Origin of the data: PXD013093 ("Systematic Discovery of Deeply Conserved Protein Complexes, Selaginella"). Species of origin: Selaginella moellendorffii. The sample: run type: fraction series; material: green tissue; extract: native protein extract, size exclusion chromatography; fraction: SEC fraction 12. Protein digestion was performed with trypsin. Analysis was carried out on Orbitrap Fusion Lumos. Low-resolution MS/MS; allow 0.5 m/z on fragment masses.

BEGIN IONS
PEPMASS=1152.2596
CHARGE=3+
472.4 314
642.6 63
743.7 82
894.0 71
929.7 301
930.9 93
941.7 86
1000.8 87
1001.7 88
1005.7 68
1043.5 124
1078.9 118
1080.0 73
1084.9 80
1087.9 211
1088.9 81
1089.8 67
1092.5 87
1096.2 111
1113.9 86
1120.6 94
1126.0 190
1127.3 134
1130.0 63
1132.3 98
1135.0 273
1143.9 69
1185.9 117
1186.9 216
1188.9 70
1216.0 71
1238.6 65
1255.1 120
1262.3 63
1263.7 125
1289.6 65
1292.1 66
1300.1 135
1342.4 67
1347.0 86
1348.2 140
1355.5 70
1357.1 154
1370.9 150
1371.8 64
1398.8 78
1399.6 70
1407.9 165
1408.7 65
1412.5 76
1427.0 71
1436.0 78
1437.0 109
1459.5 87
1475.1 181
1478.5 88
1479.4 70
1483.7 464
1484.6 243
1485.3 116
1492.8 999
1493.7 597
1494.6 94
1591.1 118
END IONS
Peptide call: SKAETEAGETGPLVTEADIQQIVSAWTGIPVEK - 90%
Mods: none | Explained intensity: 35% | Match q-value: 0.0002
Fragment annotation: 472.4 = y4 | 642.6 = y6 | 743.7 = y7 | 894.0 = b18++ | 929.7 = y8 | 930.9 = y8 iso1 | 941.7 = b19-H2O++ | 1000.8 = y9 | 1005.7 = b20-H2O++ | 1043.5 = y19++ | 1078.9 = b21++ | 1087.9 = y10 | 1088.9 = y10 iso1 | 1186.9 = y11 | 1188.9 = y22-H2O++ | 1263.7 = b25++ | 1357.1 = b26++ | 1370.9 = b14 | 1371.8 = b14 iso1 | 1427.0 = b28-H2O++ | 1436.0 = b28++ | 1483.7 = b29-H2O++